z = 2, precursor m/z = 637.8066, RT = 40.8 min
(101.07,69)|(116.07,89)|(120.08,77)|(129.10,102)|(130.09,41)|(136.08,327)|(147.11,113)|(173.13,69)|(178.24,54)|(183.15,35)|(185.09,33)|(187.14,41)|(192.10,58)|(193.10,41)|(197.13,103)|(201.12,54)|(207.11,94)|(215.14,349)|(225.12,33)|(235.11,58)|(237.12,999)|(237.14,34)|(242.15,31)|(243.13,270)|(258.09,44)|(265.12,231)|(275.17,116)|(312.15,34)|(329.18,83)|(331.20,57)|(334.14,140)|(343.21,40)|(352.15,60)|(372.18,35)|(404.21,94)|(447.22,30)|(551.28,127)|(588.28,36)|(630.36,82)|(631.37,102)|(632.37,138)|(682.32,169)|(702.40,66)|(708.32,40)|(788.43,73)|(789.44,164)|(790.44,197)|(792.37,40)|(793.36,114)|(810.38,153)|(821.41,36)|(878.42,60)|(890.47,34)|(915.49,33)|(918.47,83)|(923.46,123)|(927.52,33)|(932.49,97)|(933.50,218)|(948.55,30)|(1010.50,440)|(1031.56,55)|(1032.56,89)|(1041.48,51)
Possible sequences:
#1 TYSLQMFEGAK (confidence 99%)
Modifications: none
Molecular formula: C57H87N13O18S
Monoisotopic mass: 1273.6013 Da
Precursor error: -2.1 ppm
Bond coverage: 8 of 10
Fragment matches: Imm-Q at 101.07, Imm-F at 120.08, y1-18 at 129.10, y1-17 at 130.09, Imm-Y at 136.08, y1 at 147.11, y2-17 at 201.12, a2 at 237.12, int LQ at 242.15, b2 at 265.12, y3 at 275.17, int SLQ at 329.18, b3-18 at 334.14, b3 at 352.15, y4 at 404.21, b4-18 at 447.22, y5 at 551.28, y6 at 682.32, y7-18 at 792.37, y7-17 at 793.36, y7 at 810.38, y8 at 923.46, y9 at 1010.50

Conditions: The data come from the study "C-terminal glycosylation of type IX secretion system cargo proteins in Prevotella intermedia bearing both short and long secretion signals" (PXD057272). Sample: Prevotella intermedia ATCC 25611 = DSM 20706. Experimental condition: strain: ATCC 25611; medium: brain-heart infusion and tryptic soy broth with hemin, vitamin K and cysteine; time: 24 h growth. Digestion enzyme: trypsin. Tandem mass spectra were obtained on Orbitrap Fusion Lumos by means of HCD fragmentation.